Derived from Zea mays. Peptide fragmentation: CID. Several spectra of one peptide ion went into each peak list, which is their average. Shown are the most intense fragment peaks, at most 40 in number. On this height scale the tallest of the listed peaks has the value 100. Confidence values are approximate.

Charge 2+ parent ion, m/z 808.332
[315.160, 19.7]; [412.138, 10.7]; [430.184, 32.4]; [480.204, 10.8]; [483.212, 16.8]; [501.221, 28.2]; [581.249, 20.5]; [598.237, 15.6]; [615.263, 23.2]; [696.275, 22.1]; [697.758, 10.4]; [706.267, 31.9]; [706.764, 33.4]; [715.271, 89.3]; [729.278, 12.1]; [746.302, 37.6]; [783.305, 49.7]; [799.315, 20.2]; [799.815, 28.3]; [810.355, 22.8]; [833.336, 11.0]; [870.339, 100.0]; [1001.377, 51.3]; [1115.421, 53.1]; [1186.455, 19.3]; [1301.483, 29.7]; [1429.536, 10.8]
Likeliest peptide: SVQDANMSSDTDMSK (confidence 99%)
PTMs: none
Molecular formula: C61H102N18O29S2
Monoisotopic mass: 1614.6502 Da
Share of listed intensity explained: 95%
Cleavages seen: 10 of 14
Assignments:
  315.160 b3
  430.184 b4
  480.204 y4
  483.212 b5-H2O
  501.221 b5
  581.249 y5
  598.237 b6-NH3
  615.263 b6
  696.275 y6
  706.267 y13-H2O++
  706.764 y13-NH3++
  715.271 y13++
  729.278 b7-NH3
  746.302 b7
  783.305 y7
  799.315 precursor-H2O++
  799.815 precursor-NH3++
  833.336 b8
  870.339 y8
  1001.377 y9
  1115.421 y10
  1186.455 y11
  1301.483 y12
  1429.536 y13